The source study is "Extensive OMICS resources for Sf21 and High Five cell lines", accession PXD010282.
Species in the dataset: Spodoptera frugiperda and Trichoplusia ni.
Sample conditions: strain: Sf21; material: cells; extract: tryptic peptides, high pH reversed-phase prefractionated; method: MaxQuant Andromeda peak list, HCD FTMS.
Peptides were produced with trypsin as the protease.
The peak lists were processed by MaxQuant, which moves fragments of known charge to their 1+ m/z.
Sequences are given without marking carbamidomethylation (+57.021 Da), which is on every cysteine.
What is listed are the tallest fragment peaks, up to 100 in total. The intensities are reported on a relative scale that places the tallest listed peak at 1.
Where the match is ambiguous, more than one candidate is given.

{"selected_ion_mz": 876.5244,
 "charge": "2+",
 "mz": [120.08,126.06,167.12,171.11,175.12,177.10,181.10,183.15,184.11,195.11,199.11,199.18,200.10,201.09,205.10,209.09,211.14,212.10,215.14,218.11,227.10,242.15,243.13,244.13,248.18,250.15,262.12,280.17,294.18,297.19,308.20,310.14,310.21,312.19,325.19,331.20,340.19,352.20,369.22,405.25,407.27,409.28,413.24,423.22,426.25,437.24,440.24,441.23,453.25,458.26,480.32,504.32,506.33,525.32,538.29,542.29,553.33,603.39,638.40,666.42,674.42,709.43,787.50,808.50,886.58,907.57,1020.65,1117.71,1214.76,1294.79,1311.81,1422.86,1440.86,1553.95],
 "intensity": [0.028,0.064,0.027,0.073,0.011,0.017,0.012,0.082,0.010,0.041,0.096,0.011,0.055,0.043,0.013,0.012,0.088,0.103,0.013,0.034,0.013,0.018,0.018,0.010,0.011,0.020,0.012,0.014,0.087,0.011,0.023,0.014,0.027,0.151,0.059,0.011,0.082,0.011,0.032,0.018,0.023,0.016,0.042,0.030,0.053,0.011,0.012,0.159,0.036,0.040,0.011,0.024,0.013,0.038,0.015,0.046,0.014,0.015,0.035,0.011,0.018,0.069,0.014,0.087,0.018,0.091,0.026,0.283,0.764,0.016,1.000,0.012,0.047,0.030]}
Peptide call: TPLEPPPIVVAIVGPPR (confidence 0.99)
Mods: none; Chemical formula: C83H138N20O21; Intensity explained: 83%; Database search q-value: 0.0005; Neutral mass: 1751.034 Da; Stretches of unproven order: T1-P2
Peak annotations: 167.12 is PP-CO internal, 171.11 is a2, 175.12 is y1, 181.10 is b2-H2O, 183.15 is PL-CO internal, 195.11 is PP internal, 199.11 is b2, 209.09 is EP-H2O internal, 211.14 is PL internal, 215.14 is LE-CO internal, 227.10 is EP internal, 243.13 is LE internal, 294.18 is b3-H2O, 308.20 is PPI internal, 310.21 is PIV internal, 312.19 is b3, 340.19 is PLE internal, 352.20 is y3-NH3, 369.22 is y3, 407.27 is PPIV internal, 409.28 is PIVV internal, 413.24 is a4, 423.22 is b4-H2O, 426.25 is y4, 437.24 is PLEP internal, 441.23 is b4, 480.32 is PIVVA internal, 504.32 is PPPIV internal, 506.33 is PPIVV internal, 525.32 is y5, 538.29 is b5, 603.39 is PPPIVV internal, 638.40 is y6, 709.43 is y7, 808.50 is y8, 907.57 is y9, 1020.65 is y10, 1117.71 is y11, 1214.76 is y12, 1294.79 is y13-NH3, 1311.81 is y13, 1422.86 is y14-H2O, 1440.86 is y14, 1553.95 is y15